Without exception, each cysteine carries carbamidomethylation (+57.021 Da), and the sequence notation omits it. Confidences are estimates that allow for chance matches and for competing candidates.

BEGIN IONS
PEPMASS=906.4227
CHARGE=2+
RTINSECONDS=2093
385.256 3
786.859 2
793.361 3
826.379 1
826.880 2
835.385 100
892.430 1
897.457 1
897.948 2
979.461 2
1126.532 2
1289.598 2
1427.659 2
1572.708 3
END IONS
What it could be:
  AAPPGEYFSVGSQVSCR: 90%
Modified residues: only the fixed ones; Calculated mass: 1810.8308 Da; Explained intensity: 94%; Cleavages seen: 7 of 16; Neutral mass: 1810.831 Da
Ion assignments:
786.859,y14²⁺
793.361,y7
826.379,y15-H2O²⁺
826.880,y15-NH3²⁺
835.385,y15²⁺
892.430,y8
979.461,y9
1126.532,y10
1289.598,y11
1572.708,y14

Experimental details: Sample details: run type: standard. For these spectra the fragmentation method was HCD. The peptides are synthetic standards.